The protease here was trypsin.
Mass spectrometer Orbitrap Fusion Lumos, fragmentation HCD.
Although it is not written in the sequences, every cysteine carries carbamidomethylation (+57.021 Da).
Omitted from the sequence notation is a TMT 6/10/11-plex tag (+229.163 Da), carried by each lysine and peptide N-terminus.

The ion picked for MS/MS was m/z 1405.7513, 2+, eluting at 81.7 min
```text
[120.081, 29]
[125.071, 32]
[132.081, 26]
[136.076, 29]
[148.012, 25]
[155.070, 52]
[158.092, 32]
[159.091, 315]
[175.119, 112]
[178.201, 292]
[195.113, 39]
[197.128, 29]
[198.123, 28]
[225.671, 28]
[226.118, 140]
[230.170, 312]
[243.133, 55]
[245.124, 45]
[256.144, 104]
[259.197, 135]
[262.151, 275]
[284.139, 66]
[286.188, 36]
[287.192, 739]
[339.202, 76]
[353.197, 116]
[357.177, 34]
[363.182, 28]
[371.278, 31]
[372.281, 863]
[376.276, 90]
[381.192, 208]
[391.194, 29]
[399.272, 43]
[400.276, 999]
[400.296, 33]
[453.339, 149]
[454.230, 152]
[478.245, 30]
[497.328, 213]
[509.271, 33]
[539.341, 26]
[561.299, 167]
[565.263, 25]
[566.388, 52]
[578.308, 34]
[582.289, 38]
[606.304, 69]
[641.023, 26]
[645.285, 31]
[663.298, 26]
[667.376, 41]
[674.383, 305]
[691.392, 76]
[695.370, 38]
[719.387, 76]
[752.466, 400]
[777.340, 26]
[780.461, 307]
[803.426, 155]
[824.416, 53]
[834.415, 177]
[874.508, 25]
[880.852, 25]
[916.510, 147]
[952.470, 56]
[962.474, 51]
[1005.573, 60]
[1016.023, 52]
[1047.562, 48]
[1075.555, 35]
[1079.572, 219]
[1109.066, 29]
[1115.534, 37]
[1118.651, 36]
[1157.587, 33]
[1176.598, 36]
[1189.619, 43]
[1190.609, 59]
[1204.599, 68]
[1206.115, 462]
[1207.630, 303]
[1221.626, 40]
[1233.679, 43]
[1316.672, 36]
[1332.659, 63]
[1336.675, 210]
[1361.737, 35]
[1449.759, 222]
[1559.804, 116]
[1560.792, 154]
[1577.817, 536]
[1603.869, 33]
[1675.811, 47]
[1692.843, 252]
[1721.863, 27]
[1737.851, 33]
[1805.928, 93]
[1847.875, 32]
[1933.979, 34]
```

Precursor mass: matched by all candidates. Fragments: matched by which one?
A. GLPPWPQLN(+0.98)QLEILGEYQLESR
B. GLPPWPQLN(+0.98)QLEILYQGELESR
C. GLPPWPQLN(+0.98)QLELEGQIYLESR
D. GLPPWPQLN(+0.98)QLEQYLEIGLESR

D, GLPPWPQLN(+0.98)QLEQYLEIGLESR. The counts of b and y ions that match are 23 for A, 23 for B, 23 for C and 28 for D.

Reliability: confident
Interpreted peaks:
m/z 175.119: y1
m/z 262.151: y2
m/z 391.194: y3
m/z 561.299: y5
m/z 674.383: y6
m/z 803.426: y7
m/z 916.510: y8
m/z 1079.572: y9
m/z 1207.630: y10
m/z 1336.675: y11
m/z 1449.759: y12
m/z 1577.817: y13
m/z 1692.843: y14
m/z 1805.928: y15
m/z 1933.979: y16
m/z 1016.023: y17++
m/z 1109.066: y18++
m/z 1157.587: y19++
m/z 1206.115: y20++
m/z 287.192: b1
m/z 400.276: b2
m/z 497.328: b3
m/z 780.461: b5
m/z 1005.573: b7
m/z 1118.651: b8
m/z 1233.679: b9
m/z 1361.737: b10
m/z 1603.869: b12
m/z 158.092: y1-NH3
m/z 245.124: y2-NH3
m/z 1189.619: y10-H2O
m/z 1190.609: y10-NH3
m/z 1559.804: y13-H2O
m/z 1560.792: y13-NH3
m/z 1675.811: y14-NH3
m/z 259.197: a1
m/z 372.281: a2
m/z 752.466: a5
m/z 195.113: internal PP
m/z 198.123: internal PQ-CO
m/z 226.118: internal PQ
m/z 243.133: internal LE
m/z 256.144: internal PW-CO
m/z 284.139: internal PW
m/z 339.202: internal PQL
m/z 357.177: internal QLN(+0.98)
m/z 381.192: internal PPW
m/z 454.230: internal PQLN(+0.98)
m/z 478.245: internal PPWP
m/z 582.289: internal PQLN(+0.98)Q
m/z 606.304: internal PPWPQ
m/z 695.370: internal PQLN(+0.98)QL
m/z 719.387: internal PPWPQL
m/z 136.076: immonium Y
m/z 159.091: immonium W
m/z 230.170: cleaved tag